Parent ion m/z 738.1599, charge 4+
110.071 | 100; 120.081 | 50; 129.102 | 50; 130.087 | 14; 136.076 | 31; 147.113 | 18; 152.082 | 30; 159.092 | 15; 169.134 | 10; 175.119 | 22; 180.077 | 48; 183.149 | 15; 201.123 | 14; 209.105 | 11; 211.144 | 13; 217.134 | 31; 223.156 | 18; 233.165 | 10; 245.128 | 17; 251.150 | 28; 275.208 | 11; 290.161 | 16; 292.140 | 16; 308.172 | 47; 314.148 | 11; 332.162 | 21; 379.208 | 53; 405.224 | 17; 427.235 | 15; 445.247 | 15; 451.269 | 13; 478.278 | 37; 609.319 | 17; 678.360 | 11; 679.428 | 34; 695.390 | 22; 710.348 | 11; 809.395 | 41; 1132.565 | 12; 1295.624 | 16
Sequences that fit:
#1 GLHAVMEALPFSLLHIQEGLNPGHLKK: 90%
Modifications: none
Theoretical neutral mass: 2948.6059 Da
Bond coverage: 8 of 26
Neutral mass: 2948.610 Da
Fragment annotation:
- y1, 147.113
- y2, 275.208
- y6, 679.428
- b3, 308.172
- b4, 379.208
- b5, 478.278
- b6, 609.319
- b8, 809.395
- y1-H2O, 129.102
- y1-NH3, 130.087
- b3-H2O, 290.161
- internal-LP-CO, 183.149
- internal-SL, 201.123
- internal-HA, 209.105
- internal-LP, 211.144
- internal-PF-CO, 217.134
- internal-LH-CO, 223.156
- internal-PF, 245.128
- internal-LH, 251.150
- internal-PGH, 292.140
- internal-PFS-H2O, 314.148
- internal-PFS, 332.162
- internal-PGHL, 405.224
- internal-LPFS, 445.247
- internal-SLLH, 451.269
- internal-PFSLLH, 695.390
- H immonium, 110.071
- F immonium, 120.081

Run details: Experimental condition: run type: standard. Note that fragmentation was by HCD. No biological sample was used; the peptides were synthesised.